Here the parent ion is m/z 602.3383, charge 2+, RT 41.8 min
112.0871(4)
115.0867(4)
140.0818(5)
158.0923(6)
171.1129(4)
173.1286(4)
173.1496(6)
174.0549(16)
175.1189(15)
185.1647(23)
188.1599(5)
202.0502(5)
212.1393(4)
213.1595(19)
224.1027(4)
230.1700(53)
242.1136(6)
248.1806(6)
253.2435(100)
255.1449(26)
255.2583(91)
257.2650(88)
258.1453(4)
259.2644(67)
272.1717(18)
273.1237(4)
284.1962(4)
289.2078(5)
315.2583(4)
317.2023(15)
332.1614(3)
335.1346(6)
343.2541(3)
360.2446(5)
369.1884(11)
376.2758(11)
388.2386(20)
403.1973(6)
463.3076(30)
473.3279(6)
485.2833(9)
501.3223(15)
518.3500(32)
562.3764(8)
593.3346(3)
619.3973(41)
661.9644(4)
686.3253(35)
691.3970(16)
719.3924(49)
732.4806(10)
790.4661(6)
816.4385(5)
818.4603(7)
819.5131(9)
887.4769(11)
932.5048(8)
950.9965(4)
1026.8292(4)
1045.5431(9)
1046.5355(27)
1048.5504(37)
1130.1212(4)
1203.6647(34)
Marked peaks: [(112.09, "imm R-NH3"), (158.09, "y1-NH3"), (175.12, "y1"), (230.17, "intact tag"), (255.14, "y2-NH3"), (272.17, "y2"), (289.21, "a1"), (317.20, "b1"), (360.24, "a2"), (369.19, "y3-NH3"), (388.24, "b2"), (403.20, "int. ALW(diox)"), (473.33, "a3"), (485.28, "y4"), (501.32, "b3"), (593.33, "parent-H2O++"), (686.33, "y5-NH3"), (691.40, "a4"), (719.39, "b4"), (790.47, "a5"), (816.44, "y6"), (818.46, "b5"), (887.48, "y7"), (932.50, "b6"), (1203.66, "parent")]
Putative peptide: (tmt)-SALW(diox)VNPR, probability 90%
Modified residues: a TMT 6/10/11-plex tag on the N-terminus and dioxidation on W4 | Calculated mass: 1202.6611 Da | Mass error: +0.8 ppm | Protein's organism: Pisum sativum | Measured neutral mass: 1202.662 Da

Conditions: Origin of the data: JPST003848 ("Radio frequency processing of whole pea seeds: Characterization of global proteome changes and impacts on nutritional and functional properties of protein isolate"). The sample material stems from Lathyrus oleraceus subsp. oleraceus. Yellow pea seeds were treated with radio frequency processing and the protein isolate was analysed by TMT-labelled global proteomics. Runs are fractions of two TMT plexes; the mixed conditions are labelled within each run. Digestion protease: trypsin. The peptides were measured on Q Exactive.